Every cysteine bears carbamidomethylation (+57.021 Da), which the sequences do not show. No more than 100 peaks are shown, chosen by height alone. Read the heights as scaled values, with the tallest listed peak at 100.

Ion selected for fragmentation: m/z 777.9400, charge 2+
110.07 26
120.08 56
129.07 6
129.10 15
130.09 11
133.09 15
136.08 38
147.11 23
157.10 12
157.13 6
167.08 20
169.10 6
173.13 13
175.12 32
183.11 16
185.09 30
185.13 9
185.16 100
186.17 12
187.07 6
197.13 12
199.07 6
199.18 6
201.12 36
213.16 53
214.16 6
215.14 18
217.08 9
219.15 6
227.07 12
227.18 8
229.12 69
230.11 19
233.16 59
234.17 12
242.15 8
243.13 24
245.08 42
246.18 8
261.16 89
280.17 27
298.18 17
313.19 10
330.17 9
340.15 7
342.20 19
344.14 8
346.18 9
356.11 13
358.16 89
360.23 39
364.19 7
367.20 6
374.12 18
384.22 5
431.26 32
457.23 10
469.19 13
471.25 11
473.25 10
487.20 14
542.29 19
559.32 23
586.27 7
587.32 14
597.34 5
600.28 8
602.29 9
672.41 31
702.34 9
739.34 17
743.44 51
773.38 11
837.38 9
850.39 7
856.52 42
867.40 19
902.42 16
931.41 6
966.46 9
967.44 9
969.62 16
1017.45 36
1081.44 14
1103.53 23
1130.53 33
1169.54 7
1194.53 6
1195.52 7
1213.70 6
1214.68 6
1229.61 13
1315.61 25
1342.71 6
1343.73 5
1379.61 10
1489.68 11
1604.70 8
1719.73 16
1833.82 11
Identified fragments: y1 147.11, y2 246.18, y3 360.23, y4 431.26, y5 559.32, y6 672.41, y7 743.44, y8 856.52, y9 969.62, y11 1213.70, y12 1342.71, b2 213.16, b3 342.20, b4 457.23, b5 586.27, y1-H2O 129.10, y1-NH3 130.09, y5-NH3 542.29, a2 185.16, int. ALQ 313.19, int. LED-H2O 340.15, int. EDE-H2O 356.11, int. LED 358.16, int. EDE 374.12, int. ALQA 384.22, int. DELL 471.25, int. LEDE 487.20, a2 13C 186.17, b2 13C 214.16
Top hit: VLEDELLALQANVK
How sure: near certain, 99%
Calculated mass: 1553.8665 Da
Precursor error: -0.7 ppm
Backbone bonds with an ion: 12 of 13
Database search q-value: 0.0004

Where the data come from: The study covers Spodoptera frugiperda and Trichoplusia ni. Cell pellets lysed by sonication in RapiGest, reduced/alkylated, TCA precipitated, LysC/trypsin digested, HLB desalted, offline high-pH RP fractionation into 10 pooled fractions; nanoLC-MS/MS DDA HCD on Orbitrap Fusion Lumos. Conditions of this sample: strain: Sf21; material: cells; extract: tryptic peptides, high pH reversed-phase prefractionated; method: MaxQuant Andromeda peak list, HCD FTMS. Enzyme used for proteolysis: trypsin. Fragment peaks have been charge-reduced to 1+ wherever their charge could be determined.